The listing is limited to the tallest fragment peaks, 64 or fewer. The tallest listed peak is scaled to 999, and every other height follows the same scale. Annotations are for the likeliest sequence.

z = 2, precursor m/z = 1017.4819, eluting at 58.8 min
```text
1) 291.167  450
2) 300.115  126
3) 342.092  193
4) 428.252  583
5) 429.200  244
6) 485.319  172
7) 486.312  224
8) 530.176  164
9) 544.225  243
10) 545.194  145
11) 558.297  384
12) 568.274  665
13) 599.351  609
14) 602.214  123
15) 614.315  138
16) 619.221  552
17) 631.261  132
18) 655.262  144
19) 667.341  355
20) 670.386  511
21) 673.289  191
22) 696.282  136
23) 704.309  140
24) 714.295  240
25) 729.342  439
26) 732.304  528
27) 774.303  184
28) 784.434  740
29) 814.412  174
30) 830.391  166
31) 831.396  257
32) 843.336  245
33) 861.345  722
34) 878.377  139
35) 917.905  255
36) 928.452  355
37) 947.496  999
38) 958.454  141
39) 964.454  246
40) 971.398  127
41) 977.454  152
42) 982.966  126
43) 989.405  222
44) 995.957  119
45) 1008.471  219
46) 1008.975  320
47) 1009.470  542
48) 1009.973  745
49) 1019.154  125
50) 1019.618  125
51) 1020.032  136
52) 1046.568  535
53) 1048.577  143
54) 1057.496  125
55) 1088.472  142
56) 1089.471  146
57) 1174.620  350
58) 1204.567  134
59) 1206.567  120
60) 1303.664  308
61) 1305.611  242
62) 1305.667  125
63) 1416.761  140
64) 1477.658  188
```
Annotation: 291.17 = y3; 568.27 = y5; 667.34 = y6; 814.41 = y7; 928.45 = y8; 1057.50 = y9; 1204.57 = y10; 1305.61 = y11; 1477.66 = y13; 917.91 = y16 2+; 428.25 = b4; 614.32 = b6; 729.34 = b7; 830.39 = b8; 977.45 = b9; 1089.47 = b10-NH3; 1008.47 = prec-H2O 2+; 1008.98 = prec-NH3 2+; 1009.47 = prec-NH3 2+ 13C; 1009.97 = prec-NH3 2+ 13C2
Rank 1: AKLDEGDTFENFVNYGSK
Estimated probability: 0.99
Chemical formula: C90H132N22O32 | Precursor mass error: +5.6 ppm | Explained intensity: 35% | Bonds covered: 12 of 17 | Precursor neutral mass: 2032.949 Da | Order not fixed by the main ion series: A1-K2, L3-D4, N14-Y15, G16-K18

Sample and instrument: Source organism: Adineta vaga. Experimental condition: material: whole animal soluble protein extract. Proteins were cut into peptides with trypsin. MS instrument: timsTOF Pro.